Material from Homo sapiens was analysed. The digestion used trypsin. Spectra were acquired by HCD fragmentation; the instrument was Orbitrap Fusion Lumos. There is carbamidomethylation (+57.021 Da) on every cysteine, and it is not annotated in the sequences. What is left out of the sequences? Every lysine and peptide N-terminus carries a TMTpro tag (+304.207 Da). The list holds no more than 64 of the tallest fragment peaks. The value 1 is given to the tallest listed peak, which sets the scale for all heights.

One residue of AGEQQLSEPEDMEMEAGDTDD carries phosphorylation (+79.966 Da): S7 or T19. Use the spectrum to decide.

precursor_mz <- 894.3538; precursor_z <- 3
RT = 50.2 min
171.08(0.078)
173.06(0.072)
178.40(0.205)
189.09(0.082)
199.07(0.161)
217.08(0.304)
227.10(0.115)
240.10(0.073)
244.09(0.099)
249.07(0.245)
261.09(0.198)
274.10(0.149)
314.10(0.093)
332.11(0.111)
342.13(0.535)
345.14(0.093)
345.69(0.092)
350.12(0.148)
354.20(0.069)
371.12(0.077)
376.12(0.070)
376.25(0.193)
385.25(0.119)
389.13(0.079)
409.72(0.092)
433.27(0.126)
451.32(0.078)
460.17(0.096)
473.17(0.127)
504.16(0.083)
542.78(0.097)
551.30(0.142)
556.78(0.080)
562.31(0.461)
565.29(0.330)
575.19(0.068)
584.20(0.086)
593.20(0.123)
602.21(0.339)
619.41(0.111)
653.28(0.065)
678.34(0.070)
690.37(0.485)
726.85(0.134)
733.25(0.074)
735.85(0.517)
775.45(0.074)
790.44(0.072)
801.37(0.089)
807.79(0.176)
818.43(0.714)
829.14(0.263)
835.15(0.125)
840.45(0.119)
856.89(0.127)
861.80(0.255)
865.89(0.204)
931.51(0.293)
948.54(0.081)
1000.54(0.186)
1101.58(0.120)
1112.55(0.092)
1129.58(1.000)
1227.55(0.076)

y3 at 350.12, y6 at 593.20 and b8 at 1227.55 can be matched with the modification on S7, but not with it on T19. The site is S7, that is, AGEQQLS[Phospho]EPEDMEMEAGDTDD.

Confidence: 0.99
Marked peaks: 1129.58 b8-H3PO4, 818.43 b5, 342.13 int. PED, 690.37 b4, 562.31 b3, 602.21 int. PEDME, 931.51 b6, 249.07 y2, 376.25 b1, 1000.54 b7-H3PO4, 274.10 int. GDT, 350.12 y3, 473.17 int. PEDM, 433.27 b2, 593.20 y6, 332.11 y3-H2O, 244.09 int. AGD, 345.14 int. AGDT, 504.16 y5-H2O, 389.13 int. GDTD, 1227.55 b8, 733.25 int. PEDMEM, 790.44 a5, 376.12 int. EDM, 575.19 y6-H2O